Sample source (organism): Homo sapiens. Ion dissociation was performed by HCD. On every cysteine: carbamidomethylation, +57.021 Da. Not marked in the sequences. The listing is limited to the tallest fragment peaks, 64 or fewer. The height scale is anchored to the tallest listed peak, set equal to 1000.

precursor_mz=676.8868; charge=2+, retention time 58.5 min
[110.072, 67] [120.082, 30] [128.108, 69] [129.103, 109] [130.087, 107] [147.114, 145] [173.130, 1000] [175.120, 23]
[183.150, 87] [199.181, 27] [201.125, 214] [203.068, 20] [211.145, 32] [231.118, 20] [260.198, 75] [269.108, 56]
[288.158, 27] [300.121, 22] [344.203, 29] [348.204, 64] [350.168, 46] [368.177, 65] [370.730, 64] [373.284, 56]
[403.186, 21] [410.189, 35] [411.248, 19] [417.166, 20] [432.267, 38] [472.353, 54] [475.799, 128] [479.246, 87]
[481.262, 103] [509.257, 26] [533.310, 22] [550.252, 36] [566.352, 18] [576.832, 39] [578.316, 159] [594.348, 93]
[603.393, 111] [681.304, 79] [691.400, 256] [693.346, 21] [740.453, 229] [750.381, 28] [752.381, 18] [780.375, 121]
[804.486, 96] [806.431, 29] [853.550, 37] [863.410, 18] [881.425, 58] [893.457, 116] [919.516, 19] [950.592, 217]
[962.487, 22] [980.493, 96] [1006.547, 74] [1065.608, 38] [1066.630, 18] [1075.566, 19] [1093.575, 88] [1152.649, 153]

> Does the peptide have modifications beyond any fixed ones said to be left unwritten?
No.

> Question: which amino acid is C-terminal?
K, that is, lysine.

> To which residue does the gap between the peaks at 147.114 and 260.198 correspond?
Here the gap is 113.084, a match for leucine or isoleucine (L/I) with its residue mass of 113.084.

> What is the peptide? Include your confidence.
1. SISDPIHMVLIK - confident

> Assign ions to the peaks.
110.072 (immonium H) | 129.103 (y1-18) | 130.087 (y1-17) | 147.114 (y1) | 173.130 (a2) | 183.150 (internal-PI-28) | 201.125 (b2) | 203.068 (internal-SD) | 211.145 (internal-PI) | 231.118 (internal-MV) | 260.198 (y2) | 269.108 (internal-HM) | 288.158 (b3) | 300.121 (internal-SDP) | 344.203 (internal-MVL) | 348.204 (internal-PIH) | 368.177 (internal-HMV) | 370.730 (y6(2+)) | 373.284 (y3) | 403.186 (b4) | 472.353 (y4) | 475.799 (y8(2+)) | 479.246 (internal-PIHM) | 481.262 (internal-IHMV) | 533.310 (y9(2+)) | 576.832 (y10(2+)) | 578.316 (internal-PIHMV) | 603.393 (y5) | 691.400 (internal-PIHMVL) | 740.453 (y6) | 750.381 (b7) | 863.410 (b8-18) | 881.425 (b8) | 950.592 (y8) | 962.487 (b9-18) | 980.493 (b9) | 1075.566 (b10-18) | 1093.575 (b10) | 1152.649 (y10)